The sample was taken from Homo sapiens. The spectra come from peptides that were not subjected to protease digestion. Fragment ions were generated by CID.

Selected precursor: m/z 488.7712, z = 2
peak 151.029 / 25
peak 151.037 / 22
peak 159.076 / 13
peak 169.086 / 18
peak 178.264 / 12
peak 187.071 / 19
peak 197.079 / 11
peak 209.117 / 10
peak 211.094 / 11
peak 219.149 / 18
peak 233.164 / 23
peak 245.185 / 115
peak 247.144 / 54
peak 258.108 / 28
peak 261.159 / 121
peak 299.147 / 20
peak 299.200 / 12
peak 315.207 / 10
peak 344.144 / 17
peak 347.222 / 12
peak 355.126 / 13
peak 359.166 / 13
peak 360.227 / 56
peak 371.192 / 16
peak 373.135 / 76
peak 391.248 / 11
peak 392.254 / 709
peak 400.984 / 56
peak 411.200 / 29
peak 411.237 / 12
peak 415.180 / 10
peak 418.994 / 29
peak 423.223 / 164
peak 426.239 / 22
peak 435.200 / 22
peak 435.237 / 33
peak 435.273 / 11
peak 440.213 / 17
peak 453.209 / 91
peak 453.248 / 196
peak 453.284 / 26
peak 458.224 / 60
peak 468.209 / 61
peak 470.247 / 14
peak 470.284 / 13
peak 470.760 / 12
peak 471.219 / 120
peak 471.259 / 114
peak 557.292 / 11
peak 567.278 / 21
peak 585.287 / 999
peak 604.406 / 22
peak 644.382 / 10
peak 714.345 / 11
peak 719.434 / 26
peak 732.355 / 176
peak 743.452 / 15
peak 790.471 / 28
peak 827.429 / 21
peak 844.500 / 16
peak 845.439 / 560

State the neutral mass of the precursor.
The expression (m/z − 1.00728) × 2 evaluates to 975.528 Da.

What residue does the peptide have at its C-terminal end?
Residue: leucine or isoleucine (L/I).

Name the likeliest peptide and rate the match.
DAADIVFLI
Estimated probability: 0.95
Also possible: none

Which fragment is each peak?
a2 (159.076); b2 (187.071); internal-VF-CO (219.149); internal-FL-CO (233.164); y2 (245.185); internal-VF (247.144); b3 (258.108); internal-FL (261.159); b4-H2O (355.126); internal-IVF (360.227); internal-AADI (371.192); b4 (373.135); y3 (392.254); b5-H2O (468.209); a6 (557.292); b6-H2O (567.278); b6 (585.287); y5 (604.406); b7-H2O (714.345); y6 (719.434); b7 (732.355); y7 (790.471); b8-H2O (827.429); b8 (845.439)

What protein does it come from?
Collagen alpha-3(VI) chain (COL6A3, P12111), residues 1433 to 1441.

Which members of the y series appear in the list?
y2, y3, y5, y6 and y7.

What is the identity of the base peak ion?
m/z 585.287 is labelled b6, which refers to the first 6 residues (DAADIV), charge 1+.

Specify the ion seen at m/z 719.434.
m/z 719.434 is labelled y6, which refers to the last 6 residues (DIVFLI), charge 1+.